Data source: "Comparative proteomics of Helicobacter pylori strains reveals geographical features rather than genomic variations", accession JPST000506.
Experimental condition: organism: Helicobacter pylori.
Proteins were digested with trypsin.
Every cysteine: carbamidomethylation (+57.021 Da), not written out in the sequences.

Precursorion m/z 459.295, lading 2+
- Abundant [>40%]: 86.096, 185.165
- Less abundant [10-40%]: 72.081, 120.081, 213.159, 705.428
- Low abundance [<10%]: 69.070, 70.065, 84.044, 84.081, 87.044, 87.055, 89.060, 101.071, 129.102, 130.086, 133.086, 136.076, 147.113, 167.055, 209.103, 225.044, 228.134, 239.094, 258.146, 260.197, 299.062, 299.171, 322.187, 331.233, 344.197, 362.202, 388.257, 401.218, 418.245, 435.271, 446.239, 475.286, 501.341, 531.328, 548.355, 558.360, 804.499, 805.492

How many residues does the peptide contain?
9 amino acid residues.

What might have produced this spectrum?
IVFGLGAIK - 0.99

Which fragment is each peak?
86.096 L/I immonium
185.165 a2
72.081 V immonium
705.428 y7
213.159 b2
120.081 F immonium
558.360 y6
147.113 y1
129.102 y1-H2O
260.197 y2
388.257 y4
84.081 K-NH3 immonium
299.171 int(GLGA)
130.086 y1-NH3
804.499 y8
501.341 y5
331.233 y3
228.134 int(GLG)
Looks chimeric with: AHLLLQNILSQK (3+), giving b2 209.103, b3 322.187, y3 362.202, b4 435.271, y4 475.286, b5 548.355